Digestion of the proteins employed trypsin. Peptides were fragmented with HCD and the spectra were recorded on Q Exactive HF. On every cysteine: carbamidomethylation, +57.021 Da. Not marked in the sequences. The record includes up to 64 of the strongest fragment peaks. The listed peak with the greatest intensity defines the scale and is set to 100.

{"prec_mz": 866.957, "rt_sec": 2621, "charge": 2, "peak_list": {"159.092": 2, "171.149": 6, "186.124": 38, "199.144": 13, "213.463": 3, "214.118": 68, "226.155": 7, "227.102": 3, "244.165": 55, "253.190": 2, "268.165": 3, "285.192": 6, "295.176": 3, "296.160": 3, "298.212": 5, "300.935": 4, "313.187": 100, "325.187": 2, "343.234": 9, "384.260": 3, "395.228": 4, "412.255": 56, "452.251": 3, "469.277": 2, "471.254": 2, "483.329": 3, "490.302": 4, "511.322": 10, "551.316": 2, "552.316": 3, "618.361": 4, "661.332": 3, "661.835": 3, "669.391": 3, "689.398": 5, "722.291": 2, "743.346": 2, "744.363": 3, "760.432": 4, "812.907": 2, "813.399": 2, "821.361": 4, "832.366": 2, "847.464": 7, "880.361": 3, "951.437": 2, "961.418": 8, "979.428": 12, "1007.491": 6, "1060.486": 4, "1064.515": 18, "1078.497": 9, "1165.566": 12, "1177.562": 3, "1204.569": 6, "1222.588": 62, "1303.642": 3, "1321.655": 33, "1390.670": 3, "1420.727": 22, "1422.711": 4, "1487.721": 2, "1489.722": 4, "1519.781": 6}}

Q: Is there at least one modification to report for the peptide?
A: No, none to report.

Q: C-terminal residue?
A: Lysine, i.e. K.

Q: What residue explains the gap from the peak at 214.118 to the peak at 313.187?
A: The spacing of 99.069 matches valine (V), whose residue mass is 99.068.

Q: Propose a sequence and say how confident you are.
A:
- NVVVVGTGCSAAQFVPK [very high, 99%]

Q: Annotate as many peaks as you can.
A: int VV-28 (171.149), a2 (186.124), int VV (199.144), b2 (214.118), y2-18 (226.155), y2 (244.165), a3 (285.192), b3-18 (295.176), b3-17 (296.160), int VVV (298.212), b3 (313.187), y3 (343.234), a4 (384.260), b4-17 (395.228), b4 (412.255), a5 (483.329), y4 (490.302), b5 (511.322), b6-17 (551.316), y5 (618.361), y13^2 (661.332), y13^2 iso1 (661.835), b7 (669.391), y6 (689.398), y7 (760.432), y8 (847.464), y9 (1007.491), y10 (1064.515), y11 (1165.566), y12-18 (1204.569), y12 (1222.588), y13-18 (1303.642), y13 (1321.655), b14 (1390.670), y14 (1420.727), y15 (1519.781)

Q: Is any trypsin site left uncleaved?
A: Missed sites: 0.

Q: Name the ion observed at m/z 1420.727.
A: Identity of m/z 1420.727: y14 - the last 14 residues (VVGTGCSAAQFVPK), charge 1+.

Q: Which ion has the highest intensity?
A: The annotation at m/z 313.187 is b3, which stands for the first 3 residues (NVV), charge 1+.